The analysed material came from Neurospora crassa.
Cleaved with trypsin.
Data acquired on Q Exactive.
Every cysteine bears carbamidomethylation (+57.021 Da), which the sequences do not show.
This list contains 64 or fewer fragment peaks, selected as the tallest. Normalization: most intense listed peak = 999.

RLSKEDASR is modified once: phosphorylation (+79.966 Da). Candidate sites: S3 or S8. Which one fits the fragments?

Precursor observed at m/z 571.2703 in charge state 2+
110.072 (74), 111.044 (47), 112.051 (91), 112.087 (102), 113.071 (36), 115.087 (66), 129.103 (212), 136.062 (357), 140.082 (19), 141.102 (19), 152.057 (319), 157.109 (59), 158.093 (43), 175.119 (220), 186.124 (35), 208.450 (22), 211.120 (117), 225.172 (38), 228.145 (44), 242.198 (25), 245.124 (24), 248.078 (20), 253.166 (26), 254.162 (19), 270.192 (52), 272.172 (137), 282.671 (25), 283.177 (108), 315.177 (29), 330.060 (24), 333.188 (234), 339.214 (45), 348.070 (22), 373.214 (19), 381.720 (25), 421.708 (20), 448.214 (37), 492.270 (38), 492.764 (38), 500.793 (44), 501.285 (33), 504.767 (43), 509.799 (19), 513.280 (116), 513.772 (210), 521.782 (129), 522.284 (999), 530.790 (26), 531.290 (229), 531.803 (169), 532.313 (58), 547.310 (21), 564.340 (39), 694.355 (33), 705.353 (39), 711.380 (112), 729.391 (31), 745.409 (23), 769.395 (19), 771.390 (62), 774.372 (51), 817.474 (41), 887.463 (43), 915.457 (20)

ion(s): y3 at 333.188, y4 at 448.214 and y6 at 705.353 | fits: S3 | does not fit: S8. The site turns out to be S3: RLS(+79.97)KEDASR.

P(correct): 0.99
Peak labels:
522.284	p-H3PO4²⁺
333.188	y3
175.119	y1
711.380	b6-H3PO4
112.087	imm(R-NH3)
157.109	y1-H2O
270.192	b2
774.372	y7-H3PO4
339.214	b3-H3PO4
887.463	y8-H3PO4
158.093	y1-NH3
705.353	y6
448.214	y4
315.177	y3-H2O
253.166	b2-NH3
242.198	a2
245.124	y2-NH3